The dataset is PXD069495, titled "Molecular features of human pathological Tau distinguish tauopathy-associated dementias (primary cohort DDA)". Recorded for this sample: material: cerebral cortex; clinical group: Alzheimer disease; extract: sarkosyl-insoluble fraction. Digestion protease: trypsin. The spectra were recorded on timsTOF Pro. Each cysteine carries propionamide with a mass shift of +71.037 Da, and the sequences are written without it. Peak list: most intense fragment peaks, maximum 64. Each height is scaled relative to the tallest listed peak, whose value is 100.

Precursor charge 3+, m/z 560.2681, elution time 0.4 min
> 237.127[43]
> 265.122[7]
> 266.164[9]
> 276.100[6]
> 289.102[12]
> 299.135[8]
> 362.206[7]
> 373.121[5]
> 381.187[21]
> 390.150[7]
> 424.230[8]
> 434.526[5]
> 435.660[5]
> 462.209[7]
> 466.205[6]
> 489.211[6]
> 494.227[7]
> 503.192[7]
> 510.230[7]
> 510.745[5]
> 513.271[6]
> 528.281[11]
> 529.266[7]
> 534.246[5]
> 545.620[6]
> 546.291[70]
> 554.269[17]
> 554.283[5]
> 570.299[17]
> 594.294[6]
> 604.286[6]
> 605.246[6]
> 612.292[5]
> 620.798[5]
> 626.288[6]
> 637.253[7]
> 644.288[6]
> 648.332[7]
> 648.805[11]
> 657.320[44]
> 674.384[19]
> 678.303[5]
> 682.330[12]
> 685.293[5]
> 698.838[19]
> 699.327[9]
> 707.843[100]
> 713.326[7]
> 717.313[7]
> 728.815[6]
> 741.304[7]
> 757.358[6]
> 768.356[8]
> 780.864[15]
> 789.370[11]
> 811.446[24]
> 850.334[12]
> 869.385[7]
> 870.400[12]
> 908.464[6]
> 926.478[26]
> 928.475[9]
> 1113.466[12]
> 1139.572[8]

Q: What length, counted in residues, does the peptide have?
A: 14 residues.

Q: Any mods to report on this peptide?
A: No modification to report.

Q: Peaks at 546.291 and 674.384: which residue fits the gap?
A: The interval measures 128.093 and matches lysine (K), residue mass 128.095.

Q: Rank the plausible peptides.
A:
  TYTCNVDHKPSNTK	99%

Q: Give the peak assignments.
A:
mz,ion
237.13,a2
265.12,b2
266.16,int. HK
276.10,int. TC
299.14,int. PSN
362.21,y3
381.19,int. DHK
466.21,int. NVDH
503.19,int. CNVD
513.27,y9^2+
528.28,y5-H2O
529.27,y5-NH3
546.29,y5
554.27,precursor-H2O^3+
570.30,y10^2+
648.81,y11-NH3^2+
657.32,y11^2+
674.38,y6
698.84,y12-H2O^2+
699.33,y12-NH3^2+
707.84,y12^2+
780.86,y13-NH3^2+
789.37,y13^2+
811.45,y7
850.33,b7-H2O
908.46,y8-H2O
926.48,y8
1139.57,y10

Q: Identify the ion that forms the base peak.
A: m/z 707.843 is y12^2+: the last 12 residues (TCNVDHKPSNTK), charge 2+.

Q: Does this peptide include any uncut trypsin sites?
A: Zero missed sites.

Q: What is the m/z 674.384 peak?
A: The peak at m/z 674.384 is the ion y6, which here means the last 6 residues (KPSNTK), charge 1+.

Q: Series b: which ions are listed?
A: b2.